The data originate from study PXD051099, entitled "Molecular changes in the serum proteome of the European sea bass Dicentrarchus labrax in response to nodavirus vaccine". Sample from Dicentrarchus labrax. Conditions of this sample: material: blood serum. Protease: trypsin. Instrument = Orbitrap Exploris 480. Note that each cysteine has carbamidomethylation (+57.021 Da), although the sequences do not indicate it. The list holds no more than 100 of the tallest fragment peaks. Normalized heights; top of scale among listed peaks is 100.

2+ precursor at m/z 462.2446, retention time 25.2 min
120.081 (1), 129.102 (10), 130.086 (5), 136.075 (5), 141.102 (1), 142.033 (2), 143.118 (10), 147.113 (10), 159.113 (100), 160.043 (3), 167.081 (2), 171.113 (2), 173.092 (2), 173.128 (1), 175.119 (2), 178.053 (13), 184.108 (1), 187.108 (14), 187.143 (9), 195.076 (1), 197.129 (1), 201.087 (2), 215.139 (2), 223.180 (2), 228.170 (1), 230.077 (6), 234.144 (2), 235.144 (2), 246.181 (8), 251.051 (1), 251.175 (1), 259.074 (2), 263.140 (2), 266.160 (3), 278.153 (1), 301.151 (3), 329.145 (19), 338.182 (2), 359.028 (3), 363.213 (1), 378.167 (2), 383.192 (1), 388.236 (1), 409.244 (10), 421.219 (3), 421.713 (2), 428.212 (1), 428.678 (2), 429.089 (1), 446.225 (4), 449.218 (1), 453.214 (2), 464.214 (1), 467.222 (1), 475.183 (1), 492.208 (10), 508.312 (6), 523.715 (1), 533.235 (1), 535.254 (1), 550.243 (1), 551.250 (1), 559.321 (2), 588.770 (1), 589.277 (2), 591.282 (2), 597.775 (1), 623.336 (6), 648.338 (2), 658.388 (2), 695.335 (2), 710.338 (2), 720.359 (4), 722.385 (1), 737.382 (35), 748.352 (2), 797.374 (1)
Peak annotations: y1 (147.11), y2 (246.18), y3 (409.24), y4 (508.31), y5 (623.34), y6 (737.38), b2 (187.11), b3 (301.15), y1-H2O (129.10), y1-NH3 (130.09), y2-H2O (228.17), y6-NH3 (720.36), a2 (159.11), internal ND (230.08), internal VY-CO (235.14), internal VY (263.14), internal VND (329.15), internal DVY (378.17), internal VNDV (428.21), internal NDVY (492.21), immonium Y (136.08)
Peptide: SVNDVYVK
Confidence in the match: 99%
Modifications: none; Precursor error: -1.5 ppm; Cleavages seen: 6 of 7; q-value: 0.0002